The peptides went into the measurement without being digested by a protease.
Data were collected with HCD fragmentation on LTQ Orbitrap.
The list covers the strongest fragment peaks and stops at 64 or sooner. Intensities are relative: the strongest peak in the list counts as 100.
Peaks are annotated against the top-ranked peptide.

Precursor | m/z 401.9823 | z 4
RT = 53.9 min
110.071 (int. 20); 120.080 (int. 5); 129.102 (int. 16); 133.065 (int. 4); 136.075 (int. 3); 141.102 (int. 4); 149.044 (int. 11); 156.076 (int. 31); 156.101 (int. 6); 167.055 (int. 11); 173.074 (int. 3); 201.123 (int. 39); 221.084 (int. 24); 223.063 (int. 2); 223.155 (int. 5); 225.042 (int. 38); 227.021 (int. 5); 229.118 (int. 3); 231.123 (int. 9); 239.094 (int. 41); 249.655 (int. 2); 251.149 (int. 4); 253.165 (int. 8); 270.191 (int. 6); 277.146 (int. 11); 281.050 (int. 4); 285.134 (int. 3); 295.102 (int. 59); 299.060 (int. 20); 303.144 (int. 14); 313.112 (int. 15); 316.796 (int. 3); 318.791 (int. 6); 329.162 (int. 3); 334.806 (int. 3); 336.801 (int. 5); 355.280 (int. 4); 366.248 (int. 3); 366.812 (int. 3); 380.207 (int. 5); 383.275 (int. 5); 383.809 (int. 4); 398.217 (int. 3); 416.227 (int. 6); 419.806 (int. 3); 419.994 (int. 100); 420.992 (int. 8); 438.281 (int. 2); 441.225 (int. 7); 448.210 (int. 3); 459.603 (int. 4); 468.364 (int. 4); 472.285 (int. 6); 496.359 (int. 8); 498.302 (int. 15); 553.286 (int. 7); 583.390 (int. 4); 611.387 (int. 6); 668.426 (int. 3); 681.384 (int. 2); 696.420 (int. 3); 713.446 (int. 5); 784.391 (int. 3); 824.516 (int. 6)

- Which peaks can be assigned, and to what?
  156.076 y1+, 303.144 y2+, 416.227 y3+, 553.286 y4+, 277.146 y4++, 681.384 y5+, 784.391 y6+, 441.225 y7++, 459.603 y11+++, 229.118 b2+, 498.302 b4+, 249.655 b4++, 611.387 b5+, 285.134 y2-H2O+, 398.217 y3-H2O+, 201.123 a2+, 583.390 a5+, 329.162 internal PCK, 383.275 internal IIR, 496.359 internal IIRI, 110.071 imm(H), 120.080 imm(F)

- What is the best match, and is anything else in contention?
  DIIRILPCKHIFH
Probability: 99%
Other possibilities: none

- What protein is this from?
  E3 ubiquitin-protein ligase RNF149 (RNF149, Q8NC42), residues 280 to 292.

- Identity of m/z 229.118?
  At m/z 229.118: b2+, corresponding to the first 2 residues (DI), charge 1+.

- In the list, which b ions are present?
  b2, b4 and b5.